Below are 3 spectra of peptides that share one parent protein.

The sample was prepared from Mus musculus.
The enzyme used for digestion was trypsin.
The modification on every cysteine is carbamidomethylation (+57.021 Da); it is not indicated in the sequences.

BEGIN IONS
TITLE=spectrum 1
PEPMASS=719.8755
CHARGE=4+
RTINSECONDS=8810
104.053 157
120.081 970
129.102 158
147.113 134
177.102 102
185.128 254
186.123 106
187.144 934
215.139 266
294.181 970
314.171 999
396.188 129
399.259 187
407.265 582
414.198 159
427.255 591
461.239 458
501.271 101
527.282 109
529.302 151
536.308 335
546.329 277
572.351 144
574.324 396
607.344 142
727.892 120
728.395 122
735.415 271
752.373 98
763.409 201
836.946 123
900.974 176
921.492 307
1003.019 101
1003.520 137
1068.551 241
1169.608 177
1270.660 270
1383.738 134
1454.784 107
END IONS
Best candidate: TLPTNTLMGFGAFAALTTFWYATRPK [99%]
Labelled peaks:
| m/z | ion |
|---|---|
| 104.053 | imm M |
| 120.081 | imm F |
| 129.102 | y1-H2O |
| 147.113 | y1 |
| 185.128 | int(AL) |
| 187.144 | a2 |
| 215.139 | b2 |
| 294.181 | b3-H2O |
| 414.198 | int(PTNT) |
| 527.282 | b5 |
| 572.351 | y5 |
| 727.892 | y12^2 |
| 728.395 | y12^2 M+1 |
| 735.415 | y6 |
| 763.409 | y13^2 |
| 836.946 | y14^2 |
| 900.974 | y16^2 |
| 921.492 | y7 |
| 1003.019 | y18^2 |
| 1003.520 | y18^2 M+1 |
| 1068.551 | y8 |
| 1169.608 | y9 |
| 1270.660 | y10 |
| 1383.738 | y11 |
| 1454.784 | y12 |

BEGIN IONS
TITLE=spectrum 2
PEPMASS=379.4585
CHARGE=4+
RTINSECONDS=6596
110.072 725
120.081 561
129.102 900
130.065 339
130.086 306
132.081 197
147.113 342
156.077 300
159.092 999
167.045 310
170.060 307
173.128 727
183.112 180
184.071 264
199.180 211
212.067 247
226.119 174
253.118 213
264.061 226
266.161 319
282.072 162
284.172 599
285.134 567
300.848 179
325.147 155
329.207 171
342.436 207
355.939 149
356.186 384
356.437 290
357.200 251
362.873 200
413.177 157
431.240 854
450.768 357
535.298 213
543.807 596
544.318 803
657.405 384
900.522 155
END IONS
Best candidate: NNSLWDKLIFHK [99%]
Labelled peaks:
| m/z | ion |
|---|---|
| 110.072 | imm H |
| 120.081 | imm F |
| 129.102 | y1-H2O |
| 130.086 | y1-NH3 |
| 147.113 | y1 |
| 159.092 | imm W |
| 212.067 | b2-NH3 |
| 266.161 | y2-H2O |
| 284.172 | y2 |
| 285.134 | int(FH) |
| 300.848 | y7^3 |
| 329.207 | y5^2 |
| 362.873 | y8^3 |
| 431.240 | y3 |
| 450.768 | y7^2 |
| 535.298 | y8-NH3^2 |
| 543.807 | y8^2 |
| 544.318 | y4 |
| 657.405 | y5 |
| 900.522 | y7 |

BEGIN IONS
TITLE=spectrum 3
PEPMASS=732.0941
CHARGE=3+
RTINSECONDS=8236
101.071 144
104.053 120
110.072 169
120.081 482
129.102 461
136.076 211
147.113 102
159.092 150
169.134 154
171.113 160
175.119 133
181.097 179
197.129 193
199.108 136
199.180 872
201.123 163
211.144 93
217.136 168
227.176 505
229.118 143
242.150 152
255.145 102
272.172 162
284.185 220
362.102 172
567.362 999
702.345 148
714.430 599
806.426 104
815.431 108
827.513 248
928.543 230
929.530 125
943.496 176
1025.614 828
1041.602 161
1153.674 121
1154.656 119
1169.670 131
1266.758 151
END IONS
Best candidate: LLMDDLKVLQPTIFPVVPR [99%]
Labelled peaks:
| m/z | ion |
|---|---|
| 101.071 | imm Q |
| 104.053 | imm M |
| 120.081 | imm F |
| 169.134 | int(PV-CO) |
| 171.113 | int(PT-CO) |
| 175.119 | y1 |
| 181.097 | int(PT-H2O) |
| 197.129 | int(PV) |
| 199.108 | int(PT) |
| 199.180 | a2 |
| 201.123 | int(DL-CO) |
| 227.176 | b2 |
| 229.118 | int(DL) |
| 242.150 | int(LQ) |
| 255.145 | y2-NH3 |
| 272.172 | y2 |
| 284.185 | y5^2 |
| 362.102 | int(MDD) |
| 567.362 | y5 |
| 714.430 | y6 |
| 827.513 | y7 |
| 1025.614 | y9 |
| 1041.602 | b9 |
| 1153.674 | y10 |
| 1169.670 | b10 |
| 1266.758 | y11 |

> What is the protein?
Long-chain-fatty-acid--CoA ligase 1 (Acsl1, P41216).

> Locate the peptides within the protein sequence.
TLPTNTLMGFGAFAALTTFWYATRPK (24-49), LLMDDLKVLQPTIFPVVPR (351-369), NNSLWDKLIFHK (409-420).

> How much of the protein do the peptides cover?
8% coverage, from 57 of 699 residues.